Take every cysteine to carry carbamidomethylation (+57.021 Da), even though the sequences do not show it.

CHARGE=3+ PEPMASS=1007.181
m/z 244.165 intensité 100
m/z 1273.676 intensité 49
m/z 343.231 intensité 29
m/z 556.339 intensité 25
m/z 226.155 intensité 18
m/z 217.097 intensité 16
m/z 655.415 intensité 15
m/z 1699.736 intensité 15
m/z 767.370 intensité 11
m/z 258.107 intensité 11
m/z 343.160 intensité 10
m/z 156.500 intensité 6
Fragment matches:
mz,ion
244.165,y2 +PK
343.231,y3 +V
556.339,y6 +GGV
655.415,y7 +V
1273.676,y12
226.155,y2-H2O
217.097,b2-H2O
258.107,internal AAD
343.160,internal NEV
Hits:
  FSAADVDEKGNITEGLVFENEVVGGVVPK | low, 60%
  none of these | low, 40%
Measured neutral mass: 3018.521 Da

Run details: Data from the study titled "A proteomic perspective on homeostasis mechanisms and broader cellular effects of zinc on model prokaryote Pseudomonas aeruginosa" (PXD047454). The sample derives from Pseudomonas aeruginosa PAO1. Sample conditions: material: cells; medium: M9 minimal medium; time: 16 h (mid-log phase). Peptides were generated by digestion with trypsin. The peptides were measured on Q Exactive.